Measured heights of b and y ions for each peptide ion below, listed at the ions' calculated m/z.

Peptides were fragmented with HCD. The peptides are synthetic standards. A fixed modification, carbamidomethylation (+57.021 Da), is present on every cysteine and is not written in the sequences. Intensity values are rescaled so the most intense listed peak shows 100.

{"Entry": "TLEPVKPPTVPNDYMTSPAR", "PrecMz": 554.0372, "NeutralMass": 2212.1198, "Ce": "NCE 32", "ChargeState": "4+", "mass_to_charge": [175.119,215.139,246.156,343.209,344.182,430.241,531.289,576.261,623.989,662.329,694.875,724.846,773.372,825.392,940.419,1054.462,1062.619,1151.515], "i": [23,100,3,13,25,11,72,40,5,61,3,4,18,15,15,12,8,17], "label": ["y1","b2","y2","y3","b3","y4","y5","y10++","y17+++","y6","b13++","y13++","y14++","y7","y8","y9","b10","y10"]}

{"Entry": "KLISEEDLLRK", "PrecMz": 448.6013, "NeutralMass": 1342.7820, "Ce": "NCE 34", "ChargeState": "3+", "mass_to_charge": [147.113,208.653,242.186,265.195,303.214,322.708,355.270,387.229,416.298,442.302,451.751,495.267,529.382,551.809,571.345,599.346,608.351,644.409,700.388,773.452,815.415,902.494,928.499,989.526,1102.610], "i": [24,5,13,51,33,17,25,10,100,12,8,42,55,23,18,2,11,52,5,31,14,18,1,75,5], "label": ["y1","y3++","b2","y4++","y2","y5++","b3","y6++","y3","b4","y7++","y8++","y4","y9++","b5","b10++","y10++","y5","b6","y6","b7","y7","b8","y8","y9"]}

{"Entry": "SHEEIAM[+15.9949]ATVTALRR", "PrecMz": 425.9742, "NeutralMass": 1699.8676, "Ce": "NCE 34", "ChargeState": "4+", "mass_to_charge": [166.114,175.119,222.656,225.098,258.174,308.698,331.220,354.141,358.232,406.904,408.756,444.275,449.919,483.183,517.792,553.311,596.267,616.389,667.305], "i": [6,100,2,26,2,7,2,16,14,5,23,51,2,40,13,3,17,7,16], "label": ["y2++","y1","y3++","b2","y4++","y5++","y2","b3","y6++","y11+++","y7++","y8++","y12+++","b4","y9++","y10++","b5","y5","b6"]}

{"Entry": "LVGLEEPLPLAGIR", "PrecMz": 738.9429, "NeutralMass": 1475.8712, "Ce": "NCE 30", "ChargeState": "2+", "mass_to_charge": [175.119,213.160,270.181,288.203,383.265,512.308,626.398,641.350,836.535,851.487,965.578,1094.620,1264.726], "i": [10,21,34,4,6,7,19,8,100,5,31,35,28], "label": ["y1","b2","b3","y2","b4","b5","y6","b6","y8","b8","y9","y10","y12"]}

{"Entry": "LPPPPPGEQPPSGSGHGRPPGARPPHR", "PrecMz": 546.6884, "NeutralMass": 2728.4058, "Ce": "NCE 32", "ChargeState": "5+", "mass_to_charge": [175.119,211.144,308.197,405.250,502.302,506.283,512.607,541.617,573.968,606.319,656.377,775.728,785.419,860.449,913.478], "i": [10,6,3,8,8,3,3,13,74,100,4,5,9,5,7], "label": ["y1","b2","b3","b4","b5","y4","y15+++","y16+++","y17+++","y18+++","b7","y23+++","b8","y17++","b9"]}